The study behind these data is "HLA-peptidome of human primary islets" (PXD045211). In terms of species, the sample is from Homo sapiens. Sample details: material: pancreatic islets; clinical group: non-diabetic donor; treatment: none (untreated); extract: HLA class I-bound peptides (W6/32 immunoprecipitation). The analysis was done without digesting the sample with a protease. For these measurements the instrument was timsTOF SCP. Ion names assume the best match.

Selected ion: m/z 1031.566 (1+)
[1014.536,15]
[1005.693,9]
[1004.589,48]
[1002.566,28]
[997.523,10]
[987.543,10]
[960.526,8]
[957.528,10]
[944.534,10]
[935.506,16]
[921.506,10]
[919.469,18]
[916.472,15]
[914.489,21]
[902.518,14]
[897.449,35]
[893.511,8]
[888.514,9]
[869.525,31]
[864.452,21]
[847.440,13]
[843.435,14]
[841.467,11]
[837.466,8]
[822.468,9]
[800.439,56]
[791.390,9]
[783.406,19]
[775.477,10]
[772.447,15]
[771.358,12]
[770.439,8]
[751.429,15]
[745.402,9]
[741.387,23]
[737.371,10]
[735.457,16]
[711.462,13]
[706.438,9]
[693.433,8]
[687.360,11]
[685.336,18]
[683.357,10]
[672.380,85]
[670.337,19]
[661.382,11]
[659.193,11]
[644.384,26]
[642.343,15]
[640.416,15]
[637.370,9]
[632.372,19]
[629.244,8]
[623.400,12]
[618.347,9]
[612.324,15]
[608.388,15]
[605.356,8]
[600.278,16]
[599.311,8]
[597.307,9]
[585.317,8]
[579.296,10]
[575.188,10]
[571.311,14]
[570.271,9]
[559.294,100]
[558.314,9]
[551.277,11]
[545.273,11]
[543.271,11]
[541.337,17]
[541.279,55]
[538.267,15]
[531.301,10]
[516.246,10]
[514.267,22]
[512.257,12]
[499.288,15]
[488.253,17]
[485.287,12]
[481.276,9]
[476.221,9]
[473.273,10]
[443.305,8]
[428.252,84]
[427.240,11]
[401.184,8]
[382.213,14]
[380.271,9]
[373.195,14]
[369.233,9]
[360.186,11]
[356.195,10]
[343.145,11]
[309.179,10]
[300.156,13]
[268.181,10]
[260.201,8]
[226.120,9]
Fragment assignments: b3 at 300.156, internal LQN at 356.195, y3 at 360.186, internal MLQ at 373.195, b4 at 428.252, y4 at 473.273, internal LDKM at 488.253, a5 at 531.301, b5-H2O at 541.279, b5 at 559.294, a6 at 644.384, b6 at 672.380, a7 at 772.447, b7-NH3 at 783.406, b7 at 800.439, y7 at 847.440, b8-NH3 at 897.449, b8 at 914.489, y8 at 960.526, precursor-NH3 at 1014.536
Proposed sequence: ALDKMLQNV
Chance of being right: 99%
Theoretical neutral mass: 1030.5481 Da | Matched intensity: 38% | Bond coverage: 8 of 8 | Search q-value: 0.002 | Source protein: Dipeptidyl peptidase 4 (DPP4, P27487) | Taxon: Homo sapiens | Measured neutral mass: 1030.559 Da